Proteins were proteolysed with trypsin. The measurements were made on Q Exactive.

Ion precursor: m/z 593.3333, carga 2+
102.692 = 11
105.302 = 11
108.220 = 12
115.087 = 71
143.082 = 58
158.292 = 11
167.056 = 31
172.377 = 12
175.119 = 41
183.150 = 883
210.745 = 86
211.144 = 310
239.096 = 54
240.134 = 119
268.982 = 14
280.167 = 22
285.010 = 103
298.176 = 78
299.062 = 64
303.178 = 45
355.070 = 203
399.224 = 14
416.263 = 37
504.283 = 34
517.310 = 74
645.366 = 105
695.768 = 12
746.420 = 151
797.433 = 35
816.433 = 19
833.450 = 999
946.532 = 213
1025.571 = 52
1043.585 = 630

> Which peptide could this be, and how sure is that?
AAPISTQTLQR, 0.99

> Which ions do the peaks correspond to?
ion	m/z
a2	115.09
b2	143.08
y1	175.12
int. PI-CO	183.15
int. PI	211.14
b3	240.13
int. PIS-H2O	280.17
int. PIS	298.18
y2	303.18
int. PIST	399.22
y3	416.26
y4	517.31
y5	645.37
y6	746.42
y7	833.45
y8	946.53
y9-H2O	1025.57
y9	1043.59

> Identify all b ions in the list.
b2 and b3.

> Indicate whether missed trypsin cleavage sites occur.
It has none.

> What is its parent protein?
Adenylosuccinate lyase (purB, P12047), residues 206 to 216.

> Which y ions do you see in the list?
y1, y2, y3, y4, y5, y6, y7, y8 and y9.